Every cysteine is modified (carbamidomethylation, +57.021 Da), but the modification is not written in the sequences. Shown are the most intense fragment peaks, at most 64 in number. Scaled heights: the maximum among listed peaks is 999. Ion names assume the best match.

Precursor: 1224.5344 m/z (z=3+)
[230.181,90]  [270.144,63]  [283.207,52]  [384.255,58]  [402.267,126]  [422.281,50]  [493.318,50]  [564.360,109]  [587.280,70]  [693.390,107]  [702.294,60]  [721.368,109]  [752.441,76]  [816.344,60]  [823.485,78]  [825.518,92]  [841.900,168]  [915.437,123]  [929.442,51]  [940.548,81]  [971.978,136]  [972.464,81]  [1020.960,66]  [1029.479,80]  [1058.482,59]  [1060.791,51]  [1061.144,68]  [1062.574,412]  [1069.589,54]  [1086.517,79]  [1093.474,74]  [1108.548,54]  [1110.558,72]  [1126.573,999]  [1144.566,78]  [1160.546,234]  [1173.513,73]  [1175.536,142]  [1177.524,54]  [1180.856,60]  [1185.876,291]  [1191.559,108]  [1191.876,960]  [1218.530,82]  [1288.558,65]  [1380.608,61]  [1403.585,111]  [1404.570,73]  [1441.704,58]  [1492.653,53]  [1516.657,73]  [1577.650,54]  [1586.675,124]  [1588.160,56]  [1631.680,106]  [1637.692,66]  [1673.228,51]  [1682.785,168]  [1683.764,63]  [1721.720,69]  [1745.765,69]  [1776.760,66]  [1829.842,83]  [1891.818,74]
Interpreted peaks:
| m/z | ion |
|---|---|
| 422.28 | y3 |
| 493.32 | y4 |
| 564.36 | y5 |
| 693.39 | y6 |
| 825.52 | y7 |
| 940.55 | y8 |
| 1069.59 | y9 |
| 1441.70 | y12 |
| 721.37 | y12++ |
| 1020.96 | y17++ |
| 1721.72 | y30++ |
| 230.18 | b2 |
| 402.27 | b4 |
| 929.44 | b9 |
| 1058.48 | b10 |
| 1173.51 | b11 |
| 1288.56 | b12 |
| 1403.59 | b13 |
| 702.29 | b13++ |
| 1516.66 | b14 |
| 1631.68 | b15 |
| 816.34 | b15++ |
| 1891.82 | b17 |
| 1682.79 | y15-H3PO4 |
| 841.90 | y15-H3PO4++ |
| 1829.84 | y16-H3PO4 |
| 915.44 | y16-H3PO4++ |
| 971.98 | y17-H3PO4++ |
| 1029.48 | y18-H3PO4++ |
| 1380.61 | y24-H3PO4++ |
| 1586.68 | y28-H3PO4++ |
| 283.21 | b3-H2O |
| 384.26 | b4-H2O |
| 1191.88 | precursor-H3PO4+++ |
| 1218.53 | precursor-H2O+++ |
| 270.14 | int PAT |
Best hit: K(+4)PATPAEDDEDDDIDLFGS(ph)DNEEEDK(+4)EAAQLR(+6) (confidence 0.99)
Monoisotopic mass: 3670.5866 Da; Mass error: -1.4 ppm; Explained intensity: 52%; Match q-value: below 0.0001; Protein: Elongation factor 1-delta (EEF1D, P29692)

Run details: The specimen is from Homo sapiens. Recorded for this sample: strain: Jurkat (CD22BBz CAR clone) co-incubated with NALM6; material: cells; time: 15 min co-incubation; extract: phosphopeptides (TiO2 and Fe-NTA enrichment); fraction: high pH fraction 5. Enzyme: trypsin. Peptides were fragmented with HCD and the spectra were recorded on Q Exactive HF-X.